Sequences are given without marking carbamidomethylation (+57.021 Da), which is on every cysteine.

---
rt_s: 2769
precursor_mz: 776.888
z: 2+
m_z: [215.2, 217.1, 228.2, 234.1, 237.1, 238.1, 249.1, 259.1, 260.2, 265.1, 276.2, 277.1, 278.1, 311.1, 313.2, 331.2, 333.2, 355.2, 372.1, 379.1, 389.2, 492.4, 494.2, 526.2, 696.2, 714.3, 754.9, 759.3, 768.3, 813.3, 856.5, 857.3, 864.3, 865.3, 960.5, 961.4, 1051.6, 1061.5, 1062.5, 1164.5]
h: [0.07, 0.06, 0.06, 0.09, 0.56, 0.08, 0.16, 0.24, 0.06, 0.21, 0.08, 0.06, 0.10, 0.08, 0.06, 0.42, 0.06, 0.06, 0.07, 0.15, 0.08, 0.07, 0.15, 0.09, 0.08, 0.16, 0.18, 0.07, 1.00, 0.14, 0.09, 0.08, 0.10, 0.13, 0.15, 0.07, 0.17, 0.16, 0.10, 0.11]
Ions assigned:
y2-NH3	217.1
y2	234.1
a2	237.1
b2	265.1
y3-H2O	313.2
y3	331.2
b3	379.1
b4	492.4
y4	494.2
y6	714.3
precursor-H2O^2+	768.3
y7	813.3
y8	960.5
y8 M+1	961.4
y9	1061.5
y9 M+1	1062.5
Proposed sequence: TYNLTFVGYYPSK (confidence 99%)
Chemical formula: C75H105N15O21 | Share of listed intensity explained: 60% | Bond coverage: 9 of 12 | Taxon: Bacillus subtilis | Observed mass: 1551.761 Da | Stretches of unproven order: T1-Y2, G8-Y9, S12-K13

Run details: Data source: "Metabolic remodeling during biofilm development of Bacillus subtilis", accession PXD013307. Sampled organism(s): Bacillus subtilis subsp. subtilis NCIB 3610 = ATCC 6051 = DSM 10. The sample: strain: NCIB 3610; material: pellicle biofilm cells; time: 32 h. The enzyme used for digestion was trypsin. Fragmented by HCD. Expect fragment mass errors of up to 0.5 m/z.